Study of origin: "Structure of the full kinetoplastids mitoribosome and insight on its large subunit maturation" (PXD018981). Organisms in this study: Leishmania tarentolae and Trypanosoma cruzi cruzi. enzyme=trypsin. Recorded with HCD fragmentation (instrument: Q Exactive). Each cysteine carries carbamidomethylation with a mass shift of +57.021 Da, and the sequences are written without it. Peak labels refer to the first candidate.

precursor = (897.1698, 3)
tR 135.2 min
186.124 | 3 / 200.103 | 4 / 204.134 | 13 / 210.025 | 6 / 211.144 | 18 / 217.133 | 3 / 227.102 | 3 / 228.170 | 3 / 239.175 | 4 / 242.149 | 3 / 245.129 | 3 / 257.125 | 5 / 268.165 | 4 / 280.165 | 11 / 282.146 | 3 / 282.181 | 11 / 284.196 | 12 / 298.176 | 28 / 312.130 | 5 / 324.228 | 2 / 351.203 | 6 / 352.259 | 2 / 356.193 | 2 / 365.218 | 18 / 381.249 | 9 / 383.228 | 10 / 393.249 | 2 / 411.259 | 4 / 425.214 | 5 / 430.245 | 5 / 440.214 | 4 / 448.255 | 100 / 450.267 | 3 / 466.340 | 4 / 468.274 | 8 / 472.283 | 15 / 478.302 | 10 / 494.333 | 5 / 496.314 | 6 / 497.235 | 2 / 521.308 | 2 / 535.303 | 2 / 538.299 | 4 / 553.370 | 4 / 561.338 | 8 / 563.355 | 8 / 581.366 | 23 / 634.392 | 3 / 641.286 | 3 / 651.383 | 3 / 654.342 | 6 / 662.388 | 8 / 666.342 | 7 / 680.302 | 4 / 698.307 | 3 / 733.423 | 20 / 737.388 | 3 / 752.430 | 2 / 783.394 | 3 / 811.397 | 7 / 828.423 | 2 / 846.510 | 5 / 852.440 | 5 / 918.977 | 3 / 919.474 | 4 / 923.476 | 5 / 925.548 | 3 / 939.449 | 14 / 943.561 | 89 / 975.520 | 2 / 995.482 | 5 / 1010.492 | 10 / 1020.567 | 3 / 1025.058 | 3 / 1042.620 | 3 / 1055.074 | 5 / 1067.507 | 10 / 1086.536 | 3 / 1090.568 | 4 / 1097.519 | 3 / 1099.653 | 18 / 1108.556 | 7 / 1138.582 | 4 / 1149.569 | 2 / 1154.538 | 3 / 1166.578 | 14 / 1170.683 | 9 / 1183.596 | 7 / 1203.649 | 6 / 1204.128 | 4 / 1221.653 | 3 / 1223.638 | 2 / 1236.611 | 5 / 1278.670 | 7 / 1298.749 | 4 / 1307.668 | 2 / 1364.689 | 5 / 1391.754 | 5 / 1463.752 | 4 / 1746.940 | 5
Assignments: [(204.13, "y_2"), (351.20, "y_3"), (448.26, "y_4"), (561.34, "y_5"), (662.39, "y_6"), (733.42, "y_7"), (846.51, "y_8"), (943.56, "y_9"), (472.28, "y_9^2+"), (1042.62, "y_10"), (1099.65, "y_11"), (1170.68, "y_12"), (1298.75, "y_13"), (1055.07, "y_23^2+"), (1203.65, "y_26^2+"), (284.20, "b_3"), (381.25, "b_4"), (494.33, "b_5"), (581.37, "b_6"), (1020.57, "b_11"), (1221.65, "b_14"), (1278.67, "b_15"), (1391.75, "b_16"), (1746.94, "b_20"), (186.12, "y_2-H2O"), (430.25, "y_4-H2O"), (925.55, "y_9-H2O"), (563.36, "b_6-H2O"), (466.34, "a_5"), (553.37, "a_6"), (200.10, "internal-QA"), (211.14, "internal-LP"), (217.13, "internal-PF-CO"), (242.15, "internal-LQ"), (245.13, "internal-PF"), (257.13, "internal-QAG"), (280.17, "internal-PLS-H2O"), (282.15, "internal-SPP"), (282.18, "internal-PIA"), (298.18, "internal-PLS"), (324.23, "internal-LPL"), (356.19, "internal-QAGV"), (383.23, "internal-PIAT"), (411.26, "internal-LPLS"), (440.21, "internal-PPSSA"), (496.31, "internal-PIATI"), (497.24, "internal-PPSSAG")]
Candidate peptides:
- AVLPLSPPSSAGGSGLQAGVPIATIPFGK, probability 0.99
PTMs: none; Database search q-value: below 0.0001; From protein: G domain-containing protein (LtaPh_3009700, A0A640KLT9)